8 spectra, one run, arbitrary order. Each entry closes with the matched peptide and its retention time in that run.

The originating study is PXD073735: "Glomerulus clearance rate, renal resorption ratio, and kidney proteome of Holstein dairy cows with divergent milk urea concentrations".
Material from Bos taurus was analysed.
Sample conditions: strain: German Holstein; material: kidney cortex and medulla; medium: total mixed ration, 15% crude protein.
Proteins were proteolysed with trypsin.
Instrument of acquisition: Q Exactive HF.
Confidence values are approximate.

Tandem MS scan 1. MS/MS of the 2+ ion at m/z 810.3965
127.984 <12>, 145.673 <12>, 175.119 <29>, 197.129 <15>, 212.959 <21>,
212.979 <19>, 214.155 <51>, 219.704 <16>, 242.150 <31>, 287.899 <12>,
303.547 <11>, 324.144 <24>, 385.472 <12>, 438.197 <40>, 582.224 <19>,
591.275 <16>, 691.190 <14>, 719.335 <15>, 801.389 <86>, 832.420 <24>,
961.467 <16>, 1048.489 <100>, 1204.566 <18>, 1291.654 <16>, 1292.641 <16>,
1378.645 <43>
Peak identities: y(1) +R (175.12) | y(5) (591.28) | y(6) +Q (719.34) | y(7) +I (832.42) | y(8) +E (961.47) | y(9) +S (1048.49) | y(11) +GV (1204.57) | y(13) +SS (1378.65) | b(2) +QL (242.15) | a(2) (214.16) | prec-18(2+) (801.39)
Peptide: QLSSGVSEIQQ[+0.9840]TADR
Probability correct: 0.90
RT (min): 39.5

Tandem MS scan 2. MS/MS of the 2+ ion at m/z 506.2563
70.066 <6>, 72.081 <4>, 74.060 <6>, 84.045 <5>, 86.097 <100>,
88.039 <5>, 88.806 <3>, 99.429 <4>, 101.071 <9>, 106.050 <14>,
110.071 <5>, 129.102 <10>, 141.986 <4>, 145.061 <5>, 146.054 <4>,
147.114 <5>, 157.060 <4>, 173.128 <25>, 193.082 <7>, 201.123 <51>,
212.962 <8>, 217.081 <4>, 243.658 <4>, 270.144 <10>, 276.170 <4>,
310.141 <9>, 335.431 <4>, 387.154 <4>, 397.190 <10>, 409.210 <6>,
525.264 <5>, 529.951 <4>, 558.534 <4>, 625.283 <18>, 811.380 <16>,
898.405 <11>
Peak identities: y(1) +K (147.11) | y(2) +M[+31.9898] (310.14) | y(3) +V (409.21) | y(5) +SE (625.28) | y(7) +SV (811.38) | y(8) +S (898.41) | b(2) +IS (201.12) | y(1)-18 (129.10) | y(7)-18(2+) (397.19) | b(3)-18 (270.14) | a(2) (173.13) | internal SE (217.08) | imm V (72.08) | imm E-18 (84.05) | imm L/I (86.10)
Peptide: ISSVSEVM[+31.9898]K
Probability correct: 0.90
RT (min): 22.3

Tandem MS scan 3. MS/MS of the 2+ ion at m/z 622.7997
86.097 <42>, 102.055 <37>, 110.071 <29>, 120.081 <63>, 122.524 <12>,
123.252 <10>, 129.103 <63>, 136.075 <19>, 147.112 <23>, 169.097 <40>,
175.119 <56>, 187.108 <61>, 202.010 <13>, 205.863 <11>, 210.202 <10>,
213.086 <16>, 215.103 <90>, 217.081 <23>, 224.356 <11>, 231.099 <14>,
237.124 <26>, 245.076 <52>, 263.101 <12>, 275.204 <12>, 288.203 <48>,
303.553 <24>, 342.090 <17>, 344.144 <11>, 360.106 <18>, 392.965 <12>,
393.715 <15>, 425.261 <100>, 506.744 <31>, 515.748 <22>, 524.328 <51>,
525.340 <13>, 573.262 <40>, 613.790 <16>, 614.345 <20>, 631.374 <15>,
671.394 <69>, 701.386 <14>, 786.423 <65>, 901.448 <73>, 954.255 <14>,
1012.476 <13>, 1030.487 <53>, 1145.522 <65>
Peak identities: y(1) +R (175.12) | y(2) +I (288.20) | y(3) +H (425.26) | y(4) +V (524.33) | y(5) +F (671.39) | y(6) +D (786.42) | y(6)(2+) (393.72) | y(7) +D (901.45) | y(8) +E (1030.49) | y(8)(2+) (515.75) | y(9) +D (1145.52) | y(9)(2+) (573.26) | b(2) +VD (215.10) | b(3) +E (344.14) | y(8)-18 (1012.48) | y(8)-18(2+) (506.74) | a(2) (187.11) | prec-18(2+) (613.79) | internal DE-28 (217.08) | internal DE (245.08) | internal DF (263.10) | imm L/I (86.10) | imm E (102.06) | imm H (110.07) | imm F (120.08)
Peptide: VDEDDFVHIR
Probability correct: 0.99
RT (min): 51.9

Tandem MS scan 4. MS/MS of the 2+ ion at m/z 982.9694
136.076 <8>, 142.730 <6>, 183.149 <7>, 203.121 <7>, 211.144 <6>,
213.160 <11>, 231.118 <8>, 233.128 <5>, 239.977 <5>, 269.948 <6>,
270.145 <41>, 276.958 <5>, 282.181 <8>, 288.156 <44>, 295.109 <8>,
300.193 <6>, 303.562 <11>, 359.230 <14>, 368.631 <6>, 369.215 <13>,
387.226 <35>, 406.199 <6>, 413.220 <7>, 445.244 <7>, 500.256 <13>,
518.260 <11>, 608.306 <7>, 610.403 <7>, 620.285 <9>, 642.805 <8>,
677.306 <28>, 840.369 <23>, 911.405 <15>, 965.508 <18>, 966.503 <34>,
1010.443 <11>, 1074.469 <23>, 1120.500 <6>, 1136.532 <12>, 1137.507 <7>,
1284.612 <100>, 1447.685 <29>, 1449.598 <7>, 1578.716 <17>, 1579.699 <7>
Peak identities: y(5) (620.29) | y(6) +G (677.31) | y(7) +Y (840.37) | y(8) +A (911.41) | y(9) +Y (1074.47) | y(11) +PI (1284.61) | y(11)(2+) (642.81) | y(12) +Y (1447.69) | y(13) +M (1578.72) | b(3) +SSL (288.16) | b(4) +V (387.23) | b(5) +M (518.26) | b(3)-18 (270.15) | b(4)-18 (369.22) | b(5)-18 (500.26) | a(4) (359.23) | internal PI-28 (183.15) | internal PI (211.14) | internal LV (213.16) | internal SLV-18 (282.18) | internal MY (295.11) | internal SLV (300.19) | internal PIYA (445.24) | internal PIYAY (608.31) | imm Y (136.08)
Peptide: SSLVMYPIYAYGSEEQK
Probability correct: 0.99
RT (min): 69.5

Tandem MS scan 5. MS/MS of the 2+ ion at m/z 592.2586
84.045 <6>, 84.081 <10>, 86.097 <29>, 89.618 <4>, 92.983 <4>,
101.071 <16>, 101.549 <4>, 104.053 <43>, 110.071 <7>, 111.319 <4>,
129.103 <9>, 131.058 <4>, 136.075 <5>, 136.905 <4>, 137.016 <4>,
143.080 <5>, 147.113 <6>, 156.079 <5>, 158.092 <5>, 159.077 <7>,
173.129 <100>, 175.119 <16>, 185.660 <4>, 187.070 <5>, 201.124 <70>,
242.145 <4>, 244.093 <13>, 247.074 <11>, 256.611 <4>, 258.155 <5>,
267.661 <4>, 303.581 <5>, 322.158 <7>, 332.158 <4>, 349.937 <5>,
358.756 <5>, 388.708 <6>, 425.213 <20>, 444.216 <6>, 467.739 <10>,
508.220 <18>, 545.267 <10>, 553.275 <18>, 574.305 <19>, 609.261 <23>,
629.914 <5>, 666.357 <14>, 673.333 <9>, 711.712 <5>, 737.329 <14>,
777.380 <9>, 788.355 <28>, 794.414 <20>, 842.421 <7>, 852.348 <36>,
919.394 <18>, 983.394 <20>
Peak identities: y(1) +R (175.12) | y(2) +M[+15.9949] (322.16) | y(4) +GE (508.22) | y(5) +T (609.26) | y(6) +Q (737.33) | y(7) +D (852.35) | y(8) +M (983.39) | b(2) +SL (201.12) | b(3) +M (332.16) | y(1)-17 (158.09) | y(2)-64 (258.16) | y(5)-64 (545.27) | y(7)-64 (788.36) | y(8)-64 (919.39) | a(2) (173.13) | internal TG (159.08) | internal GE (187.07) | internal DQ (244.09) | internal MD (247.07) | imm E-18 (84.05) | imm L/I (86.10) | imm Q (101.07) | imm M (104.05)
Peptide: SLMDQTGEM[+15.9949]R
Probability correct: 0.99
RT (min): 28.9

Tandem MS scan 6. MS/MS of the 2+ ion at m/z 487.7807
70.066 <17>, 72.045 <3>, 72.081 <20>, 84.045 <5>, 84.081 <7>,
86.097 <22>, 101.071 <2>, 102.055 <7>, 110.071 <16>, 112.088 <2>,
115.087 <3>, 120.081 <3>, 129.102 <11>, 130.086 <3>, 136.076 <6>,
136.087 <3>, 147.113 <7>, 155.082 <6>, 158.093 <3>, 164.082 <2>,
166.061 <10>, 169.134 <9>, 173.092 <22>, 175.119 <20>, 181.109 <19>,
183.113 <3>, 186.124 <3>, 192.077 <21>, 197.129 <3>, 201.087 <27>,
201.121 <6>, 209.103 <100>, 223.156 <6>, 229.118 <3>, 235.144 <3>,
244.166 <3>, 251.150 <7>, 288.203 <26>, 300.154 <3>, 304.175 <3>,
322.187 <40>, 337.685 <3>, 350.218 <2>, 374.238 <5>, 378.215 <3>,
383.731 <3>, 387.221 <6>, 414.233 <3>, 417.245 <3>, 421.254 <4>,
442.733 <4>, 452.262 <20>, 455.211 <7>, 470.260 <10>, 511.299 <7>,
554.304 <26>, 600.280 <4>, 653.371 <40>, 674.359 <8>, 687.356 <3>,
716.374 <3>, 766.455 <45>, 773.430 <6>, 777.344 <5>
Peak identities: y(1) +R (175.12) | y(2) +L (288.20) | y(3) +E (417.25) | y(4) +H (554.30) | y(5) +V (653.37) | y(6) +L (766.46) | y(6)(2+) (383.73) | y(7)(2+) +H (452.26) | b(2) +AH (209.10) | b(3) +L (322.19) | b(4) +V (421.25) | b(6) +HE (687.36) | y(1)-17 (158.09) | b(3)-18 (304.18) | a(2) (181.11) | internal HL-28 (223.16) | internal HL (251.15) | internal HLV (350.22) | imm V (72.08) | imm E-18 (84.05) | imm L/I (86.10) | imm E (102.06) | imm H (110.07) | imm R-17 (112.09)
Peptide: AHLVHELR
Probability correct: 0.99
RT (min): 30.1

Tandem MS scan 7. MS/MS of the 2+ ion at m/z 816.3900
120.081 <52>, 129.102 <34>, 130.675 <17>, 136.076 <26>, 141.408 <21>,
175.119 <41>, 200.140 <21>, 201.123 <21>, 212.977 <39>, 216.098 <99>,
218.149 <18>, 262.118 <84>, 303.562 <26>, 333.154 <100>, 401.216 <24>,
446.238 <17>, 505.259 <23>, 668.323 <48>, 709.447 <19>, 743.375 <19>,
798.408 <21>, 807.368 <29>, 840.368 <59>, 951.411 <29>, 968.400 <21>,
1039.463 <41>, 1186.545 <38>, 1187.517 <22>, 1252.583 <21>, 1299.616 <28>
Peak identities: y(2) +AK (218.15) | y(5) +SEA (505.26) | y(6) +Y (668.32) | y(8) +GN[+0.9840] (840.37) | y(10) +AQ (1039.46) | y(12) +LF (1299.62) | b(2) +FN (262.12) | b(3) +A (333.15) | b(4) +L (446.24) | y(1)-18 (129.10) | y(2)-18 (200.14) | y(2)-17 (201.12) | y(9)-17 (951.41) | imm F (120.08) | imm Y (136.08)
Peptide: FNALFAQGN[+0.9840]YSEAAK
Probability correct: 0.98
RT (min): 61.9

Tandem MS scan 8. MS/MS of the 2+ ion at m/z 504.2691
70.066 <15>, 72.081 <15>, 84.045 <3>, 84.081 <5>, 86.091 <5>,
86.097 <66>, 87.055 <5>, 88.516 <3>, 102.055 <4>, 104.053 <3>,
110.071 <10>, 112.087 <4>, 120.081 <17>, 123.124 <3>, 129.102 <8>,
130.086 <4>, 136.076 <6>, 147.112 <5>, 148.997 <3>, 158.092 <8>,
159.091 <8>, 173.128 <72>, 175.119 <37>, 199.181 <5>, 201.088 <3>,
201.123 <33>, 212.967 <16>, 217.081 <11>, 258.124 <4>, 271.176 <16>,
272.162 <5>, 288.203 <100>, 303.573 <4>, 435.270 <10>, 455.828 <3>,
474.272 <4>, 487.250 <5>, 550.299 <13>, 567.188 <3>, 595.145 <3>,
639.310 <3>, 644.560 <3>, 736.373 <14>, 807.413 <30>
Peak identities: y(1) +R (175.12) | y(2) +I (288.20) | y(3) +F (435.27) | y(4) +D (550.30) | y(5) +W (736.37) | y(6) +A (807.41) | b(2) +SL (201.12) | b(3) +A (272.16) | y(1)-17 (158.09) | y(2)-17 (271.18) | a(2) (173.13) | internal AW (258.12) | imm L/I (86.10) | imm R-17 (112.09) | imm F (120.08) | imm W (159.09)
Peptide: SLAWDFIR
Probability correct: 0.99
RT (min): 72.3